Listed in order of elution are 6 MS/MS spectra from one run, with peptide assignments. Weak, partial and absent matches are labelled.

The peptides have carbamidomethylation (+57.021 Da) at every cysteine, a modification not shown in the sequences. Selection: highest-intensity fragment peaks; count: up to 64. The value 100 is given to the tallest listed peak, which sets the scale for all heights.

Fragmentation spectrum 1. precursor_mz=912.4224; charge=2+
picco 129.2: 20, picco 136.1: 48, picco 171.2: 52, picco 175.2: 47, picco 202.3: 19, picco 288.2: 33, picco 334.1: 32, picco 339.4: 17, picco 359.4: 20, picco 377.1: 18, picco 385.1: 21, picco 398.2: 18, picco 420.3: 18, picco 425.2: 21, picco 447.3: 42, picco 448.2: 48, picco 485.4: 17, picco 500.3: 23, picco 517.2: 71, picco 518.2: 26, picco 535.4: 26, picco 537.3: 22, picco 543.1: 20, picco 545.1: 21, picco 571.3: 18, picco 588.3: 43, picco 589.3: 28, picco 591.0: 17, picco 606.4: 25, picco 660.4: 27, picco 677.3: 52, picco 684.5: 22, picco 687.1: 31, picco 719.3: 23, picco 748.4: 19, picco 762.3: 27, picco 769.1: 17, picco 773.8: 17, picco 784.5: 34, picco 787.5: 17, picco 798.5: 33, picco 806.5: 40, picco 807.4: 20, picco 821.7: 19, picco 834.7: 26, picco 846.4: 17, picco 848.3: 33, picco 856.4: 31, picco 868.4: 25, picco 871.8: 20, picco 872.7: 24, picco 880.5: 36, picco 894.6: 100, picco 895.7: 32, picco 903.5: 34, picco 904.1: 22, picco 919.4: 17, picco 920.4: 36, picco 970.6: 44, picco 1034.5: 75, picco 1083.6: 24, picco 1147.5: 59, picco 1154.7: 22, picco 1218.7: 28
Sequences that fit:
- (+26)-SGYNSAALNGDM(ox)NQALR (confidence 85%)
Error: +1.9 ppm
Fragment matches: 136.1: imm. Y; 171.2: b2; 175.2: y1; 288.2: y2; 334.1: b3; 359.4: y3; 448.2: b4; 517.2: b5-H2O; 535.4: b5; 588.3: b6-H2O; 606.4: b6; 660.4: b7-NH3; 677.3: b7; 748.4: y6; 846.4: y7-NH3; 903.5: prec-H2O 2+; 920.4: y8; 1034.5: y9; 1147.5: y10; 1218.7: y11

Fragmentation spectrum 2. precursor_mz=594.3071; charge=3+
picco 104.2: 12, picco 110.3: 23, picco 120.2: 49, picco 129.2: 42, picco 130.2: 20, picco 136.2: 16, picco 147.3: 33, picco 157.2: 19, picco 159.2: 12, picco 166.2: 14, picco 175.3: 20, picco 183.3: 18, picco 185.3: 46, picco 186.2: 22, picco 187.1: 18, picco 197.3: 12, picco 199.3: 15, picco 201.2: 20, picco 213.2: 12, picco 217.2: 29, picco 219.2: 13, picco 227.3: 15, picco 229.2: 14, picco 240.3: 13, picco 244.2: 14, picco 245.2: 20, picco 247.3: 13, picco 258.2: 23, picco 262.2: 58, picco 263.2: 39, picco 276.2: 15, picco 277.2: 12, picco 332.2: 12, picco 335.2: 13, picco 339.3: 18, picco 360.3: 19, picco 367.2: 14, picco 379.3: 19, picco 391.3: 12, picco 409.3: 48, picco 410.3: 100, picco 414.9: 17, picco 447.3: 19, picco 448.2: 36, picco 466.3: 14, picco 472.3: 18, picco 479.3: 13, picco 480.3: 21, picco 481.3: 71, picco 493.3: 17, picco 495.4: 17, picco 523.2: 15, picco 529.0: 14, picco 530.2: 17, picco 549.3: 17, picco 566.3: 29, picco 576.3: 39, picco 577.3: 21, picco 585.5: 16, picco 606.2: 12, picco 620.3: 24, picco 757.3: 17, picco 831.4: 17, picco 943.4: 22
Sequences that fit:
- RTSGSMEALKAAGFPEK picked at isotope +1 (confidence 50%)
Fragment matches: 104.2: imm. M; 120.2: imm. F; 129.2: a1 or y1-H2O; 147.3: y1; 240.3: b2-H2O; 245.2: b5 2+; 258.2: b2; 276.2: y2; 481.3: y9 2+; 620.3: b6

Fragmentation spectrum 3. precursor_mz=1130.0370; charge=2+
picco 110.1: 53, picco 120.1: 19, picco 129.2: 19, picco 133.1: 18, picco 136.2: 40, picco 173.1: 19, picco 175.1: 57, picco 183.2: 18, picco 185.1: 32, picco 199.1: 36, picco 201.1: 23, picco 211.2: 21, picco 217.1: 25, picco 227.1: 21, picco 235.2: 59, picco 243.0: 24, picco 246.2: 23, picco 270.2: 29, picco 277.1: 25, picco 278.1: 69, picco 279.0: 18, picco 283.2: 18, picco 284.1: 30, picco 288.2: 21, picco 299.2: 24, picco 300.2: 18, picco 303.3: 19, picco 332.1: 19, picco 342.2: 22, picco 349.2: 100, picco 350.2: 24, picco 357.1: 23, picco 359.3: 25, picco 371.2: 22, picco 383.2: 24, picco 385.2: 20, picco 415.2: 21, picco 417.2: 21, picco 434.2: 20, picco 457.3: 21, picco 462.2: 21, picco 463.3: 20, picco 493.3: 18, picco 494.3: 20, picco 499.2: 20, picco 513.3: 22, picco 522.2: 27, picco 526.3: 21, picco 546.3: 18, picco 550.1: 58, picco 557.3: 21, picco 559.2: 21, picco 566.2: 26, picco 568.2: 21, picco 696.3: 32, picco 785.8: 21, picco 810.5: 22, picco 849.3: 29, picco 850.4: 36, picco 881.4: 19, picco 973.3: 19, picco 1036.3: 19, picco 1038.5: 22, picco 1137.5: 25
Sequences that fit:
- YNAIVNQMGMTADQYAQ(deam)ALR (confidence 90%)
- YNAIVNQMGMTADQ(deam)YAQALR (confidence 5%)
Localization is not certain.
Chemical formula: C96H151N27O32S2; Error: +6.0 ppm
Fragment matches, taking the likeliest candidate: 175.1: y1; 270.2: y2-H2O; 278.1: b2; 288.2: y2; 332.1: b3-NH3; 342.2: y3-NH3; 349.2: b3; 350.2: b3 iso1; 359.3: y3; 434.2: a4; 462.2: b4; 559.2: y5; 850.4: y7; 1137.5: y10

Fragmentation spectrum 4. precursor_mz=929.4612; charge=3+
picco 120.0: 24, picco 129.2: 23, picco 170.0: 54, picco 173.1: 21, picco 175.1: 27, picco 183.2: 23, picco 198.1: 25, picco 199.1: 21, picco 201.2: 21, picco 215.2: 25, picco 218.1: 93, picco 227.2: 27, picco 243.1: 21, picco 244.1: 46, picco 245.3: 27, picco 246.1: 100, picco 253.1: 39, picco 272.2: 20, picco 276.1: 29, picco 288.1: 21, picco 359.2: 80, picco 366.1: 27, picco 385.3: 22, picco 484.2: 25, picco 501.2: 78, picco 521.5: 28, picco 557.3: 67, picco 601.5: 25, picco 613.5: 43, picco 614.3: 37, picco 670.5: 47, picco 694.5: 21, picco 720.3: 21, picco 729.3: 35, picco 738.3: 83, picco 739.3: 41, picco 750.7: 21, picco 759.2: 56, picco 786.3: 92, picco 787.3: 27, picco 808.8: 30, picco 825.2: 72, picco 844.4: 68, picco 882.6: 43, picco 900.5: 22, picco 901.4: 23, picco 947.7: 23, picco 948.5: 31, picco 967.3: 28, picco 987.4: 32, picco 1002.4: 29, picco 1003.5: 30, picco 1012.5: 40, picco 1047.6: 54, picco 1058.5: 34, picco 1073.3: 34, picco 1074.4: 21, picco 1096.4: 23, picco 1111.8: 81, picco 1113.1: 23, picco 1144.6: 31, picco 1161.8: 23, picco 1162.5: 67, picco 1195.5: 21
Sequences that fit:
- TIPGFSQIRNGGTNGDPVFRGM(ox)FGSR picked at isotope +2 (confidence 35%)
- TIPGFSQIRNGGTN(deam)GDPVFRGM(ox)FGSR picked at isotope +1 (confidence 10%)
- TIPGFSQIRN(deam)GGTNGDPVFRGM(ox)FGSR picked at isotope +1 (confidence 5%)
A deamidated peptide is hard to tell from a heavier isotope of the unmodified one.
Fragment matches, taking the likeliest candidate: 120.0: imm. F; 175.1: y1; 215.2: b2; 501.2: b9 2+; 613.5: y5; 670.5: y6; 808.8: b16 2+; 844.4: b8; 1058.5: b20 2+

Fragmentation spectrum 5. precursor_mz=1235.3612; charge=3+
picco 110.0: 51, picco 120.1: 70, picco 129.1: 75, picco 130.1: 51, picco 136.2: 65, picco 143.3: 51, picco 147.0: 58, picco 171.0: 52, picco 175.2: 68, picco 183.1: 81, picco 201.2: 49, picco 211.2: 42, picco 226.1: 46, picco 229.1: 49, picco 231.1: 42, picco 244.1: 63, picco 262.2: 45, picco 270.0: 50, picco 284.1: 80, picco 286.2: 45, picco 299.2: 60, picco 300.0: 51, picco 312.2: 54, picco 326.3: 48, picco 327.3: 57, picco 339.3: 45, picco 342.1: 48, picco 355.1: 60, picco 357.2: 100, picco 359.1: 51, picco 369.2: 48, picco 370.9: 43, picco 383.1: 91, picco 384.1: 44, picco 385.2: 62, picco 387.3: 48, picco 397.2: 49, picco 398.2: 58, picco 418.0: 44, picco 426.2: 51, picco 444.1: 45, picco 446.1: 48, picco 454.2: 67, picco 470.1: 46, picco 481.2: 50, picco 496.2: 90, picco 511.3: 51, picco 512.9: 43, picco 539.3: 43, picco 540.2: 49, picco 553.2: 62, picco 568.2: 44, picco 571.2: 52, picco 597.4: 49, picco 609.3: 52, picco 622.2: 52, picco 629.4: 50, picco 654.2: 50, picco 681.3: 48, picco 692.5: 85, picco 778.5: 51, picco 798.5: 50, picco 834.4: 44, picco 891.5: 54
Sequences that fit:
- VELVRGPASVLFGQVNPGGLISMTSKRPTSEPIHK picked at isotope +2 (confidence 25%)
Fragment matches: 110.0: imm. H; 120.1: imm. F; 147.0: y1; 201.2: a2; 229.1: b2; 284.1: y2; 342.1: b3; 397.2: y3; 597.4: b5

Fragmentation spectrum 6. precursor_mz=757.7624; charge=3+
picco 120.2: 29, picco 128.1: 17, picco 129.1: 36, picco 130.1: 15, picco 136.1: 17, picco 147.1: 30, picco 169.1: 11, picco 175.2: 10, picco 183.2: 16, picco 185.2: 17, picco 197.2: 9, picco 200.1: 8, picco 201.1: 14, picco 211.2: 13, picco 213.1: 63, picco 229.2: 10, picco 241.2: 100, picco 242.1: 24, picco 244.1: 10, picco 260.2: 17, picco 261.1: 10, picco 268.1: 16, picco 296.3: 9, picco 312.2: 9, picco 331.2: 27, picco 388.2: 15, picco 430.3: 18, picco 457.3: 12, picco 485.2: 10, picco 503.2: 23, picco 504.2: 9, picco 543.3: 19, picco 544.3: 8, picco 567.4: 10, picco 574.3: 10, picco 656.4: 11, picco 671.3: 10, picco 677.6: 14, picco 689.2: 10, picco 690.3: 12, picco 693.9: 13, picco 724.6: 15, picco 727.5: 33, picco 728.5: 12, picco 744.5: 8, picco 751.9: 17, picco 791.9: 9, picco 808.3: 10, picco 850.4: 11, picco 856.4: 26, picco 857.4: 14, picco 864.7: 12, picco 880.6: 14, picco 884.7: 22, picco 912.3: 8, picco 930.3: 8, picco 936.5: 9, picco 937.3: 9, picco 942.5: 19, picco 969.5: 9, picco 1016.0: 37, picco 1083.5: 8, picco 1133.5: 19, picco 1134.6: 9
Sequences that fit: no reliable match

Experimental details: Protease for the digest: trypsin. Acquisition was done on Orbitrap Fusion Lumos. Fragment m/z values are accurate only to about 0.5.